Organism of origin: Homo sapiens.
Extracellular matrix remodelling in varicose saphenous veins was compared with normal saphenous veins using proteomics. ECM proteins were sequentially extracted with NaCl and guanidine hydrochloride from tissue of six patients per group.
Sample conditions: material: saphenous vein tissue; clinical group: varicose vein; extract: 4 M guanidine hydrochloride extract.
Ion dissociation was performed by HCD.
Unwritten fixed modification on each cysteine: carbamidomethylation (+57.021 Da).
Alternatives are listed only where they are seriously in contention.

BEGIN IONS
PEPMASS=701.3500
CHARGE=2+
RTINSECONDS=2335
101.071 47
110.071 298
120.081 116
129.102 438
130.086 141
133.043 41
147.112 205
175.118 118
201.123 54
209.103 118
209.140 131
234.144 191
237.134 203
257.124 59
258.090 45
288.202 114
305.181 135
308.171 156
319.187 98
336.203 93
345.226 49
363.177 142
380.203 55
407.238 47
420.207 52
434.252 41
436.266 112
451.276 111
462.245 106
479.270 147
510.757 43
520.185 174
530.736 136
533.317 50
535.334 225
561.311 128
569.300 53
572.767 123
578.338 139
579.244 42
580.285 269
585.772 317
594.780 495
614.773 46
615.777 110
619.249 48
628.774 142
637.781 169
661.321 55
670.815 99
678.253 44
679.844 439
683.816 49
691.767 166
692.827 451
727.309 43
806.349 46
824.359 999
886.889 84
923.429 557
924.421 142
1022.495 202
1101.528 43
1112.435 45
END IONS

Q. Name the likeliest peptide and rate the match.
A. [Carbamyl]-KAHVVPCFDASK
Est. probability: 98%

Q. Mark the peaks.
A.
147.11 y1
234.14 y2
305.18 y3
420.21 y4
727.31 y6
824.36 y7
923.43 y8
1022.50 y9
580.29 y10²⁺
380.20 b3
479.27 b4
578.34 b5
129.10 y1-H2O
130.09 y1-NH3
806.35 y7-H2O
363.18 b3-NH3
462.25 b4-NH3
561.31 b5-NH3
451.28 a4
209.10 internal AH
209.14 internal HV-CO
237.13 internal HV
258.09 internal PC
308.17 internal AHV
336.20 internal HVV
407.24 internal AHVV
520.19 internal PCFD
678.25 internal PCFDAS
110.07 imm. H
120.08 imm. F
133.04 imm. C(cam)

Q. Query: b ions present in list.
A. b3, b4 and b5.

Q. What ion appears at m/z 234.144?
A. The peak at m/z 234.144 comes from y2, that is, the last 2 residues (SK), charge 1+.

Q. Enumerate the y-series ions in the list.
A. y1, y2, y3, y4, y6, y7, y8, y9 and y10.

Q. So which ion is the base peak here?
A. That peak, m/z 824.359, is y7: the last 7 residues (PCFDASK), charge 1+.